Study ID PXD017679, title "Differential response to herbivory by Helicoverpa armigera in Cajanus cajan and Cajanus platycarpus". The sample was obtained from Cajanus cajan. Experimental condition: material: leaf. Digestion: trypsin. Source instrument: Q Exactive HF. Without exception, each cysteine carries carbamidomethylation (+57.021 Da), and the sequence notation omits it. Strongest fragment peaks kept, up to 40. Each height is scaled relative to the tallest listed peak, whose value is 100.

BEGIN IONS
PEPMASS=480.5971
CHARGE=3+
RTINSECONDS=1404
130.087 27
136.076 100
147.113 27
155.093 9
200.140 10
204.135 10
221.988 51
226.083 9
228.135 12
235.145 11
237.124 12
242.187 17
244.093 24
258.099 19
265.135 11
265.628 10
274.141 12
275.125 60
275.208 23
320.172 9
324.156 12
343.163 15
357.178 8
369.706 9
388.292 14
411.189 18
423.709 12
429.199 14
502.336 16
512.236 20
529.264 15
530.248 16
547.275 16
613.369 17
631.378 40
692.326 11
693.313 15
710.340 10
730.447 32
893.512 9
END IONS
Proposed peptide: HHK(+43.01)TYVENLKK, 0.85
PTMs: carbamylation on K3
Molecular formula: C64H102N20O18
Precursor mass error: +1.0 ppm
Matched intensity: 76%
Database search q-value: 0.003
From protein: Superoxide dismutase (KK1_023133, A0A151T157)
Position in protein: 56-66
Observed mass: 1438.769 Da
Order not fixed by the main ion series: K3-T4
Identified fragments: Y immonium (136.076) | b2 (275.125) | y5 (631.378) | y6 (730.447) | y1 (147.113) | y1-NH3 (130.087) | internal-EN (244.093) | y2 (275.208) | internal-LK (242.187) | y5-H2O (613.369) | b4-NH3 (530.248) | y4 (502.336) | b4 (547.275) | internal-VEN (343.163) | b5-NH3 (693.313) | b4-H2O (529.264) | b3-NH3 (429.199) | y3 (388.292) | internal-NL (228.135) | b4++ (274.141) | b4-H2O++ (265.135) | b5-H2O (692.326) | b5 (710.340) | internal-NL-CO (200.140) | b4-NH3++ (265.628) | internal-EN-H2O (226.083) | y7 (893.512) | internal-ENL (357.178)